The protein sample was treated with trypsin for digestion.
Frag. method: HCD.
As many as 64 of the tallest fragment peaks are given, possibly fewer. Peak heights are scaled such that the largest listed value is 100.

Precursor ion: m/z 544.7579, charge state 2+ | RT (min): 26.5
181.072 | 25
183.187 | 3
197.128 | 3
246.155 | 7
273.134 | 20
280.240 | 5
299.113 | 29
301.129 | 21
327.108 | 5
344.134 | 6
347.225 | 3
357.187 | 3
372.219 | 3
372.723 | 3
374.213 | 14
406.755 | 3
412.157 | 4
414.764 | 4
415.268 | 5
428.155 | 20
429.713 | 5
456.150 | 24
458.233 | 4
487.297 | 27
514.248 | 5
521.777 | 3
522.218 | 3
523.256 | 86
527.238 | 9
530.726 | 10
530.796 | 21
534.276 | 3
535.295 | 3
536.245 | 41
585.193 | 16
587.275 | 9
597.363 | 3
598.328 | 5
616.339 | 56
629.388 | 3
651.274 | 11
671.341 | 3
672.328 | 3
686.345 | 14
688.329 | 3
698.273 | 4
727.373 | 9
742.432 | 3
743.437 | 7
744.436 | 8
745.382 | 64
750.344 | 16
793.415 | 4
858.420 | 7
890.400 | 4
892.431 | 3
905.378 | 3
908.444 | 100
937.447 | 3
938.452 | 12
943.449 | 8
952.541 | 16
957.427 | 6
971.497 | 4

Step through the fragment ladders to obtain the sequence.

Since the precursor at m/z 544.7579 has charge 2+, its neutral mass is 1087.501 Da.

For the y series, read from the C-terminus and start from water plus a proton (19.018):
y2 246.155: +227.137 = perhaps A + R, or L/I + N, or Q + V (order unknown)
y3 374.213: +128.058 = Q
y4 487.297: +113.084 = L/I
y5 616.339: +129.042 = E
y6 745.382: +129.043 = E
y7 908.444: +163.062 = Y
What remains between the final y ion and the whole peptide (MH+)? 180.06 = H with the terminal +43.01

From a start of one proton (1.007), the b ions read from the N-terminal end:
b1 181.072: +180.065 = H with the terminal +43.01
b2 344.134: +163.062 = Y

So far the sequence reads (carb)-HYEELQ[227.137 Da], with masses in place of the unread parts. L stands for leucine or isoleucine, which have the same mass.

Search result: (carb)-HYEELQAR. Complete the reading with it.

The gap of 227.137 is AR, calculated 227.138.
Whole peptide: calculated 1087.505 Da, measured 1087.501.

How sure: 0.99
Interpreted peaks: 246.155 is y2 | 374.213 is y3 | 487.297 is y4 | 616.339 is y5 | 745.382 is y6 | 908.444 is y7 | 181.072 is b1 | 344.134 is b2 | 357.187 is y3-NH3 | 598.328 is y5-H2O | 727.373 is y6-H2O | 536.245 is p-NH3++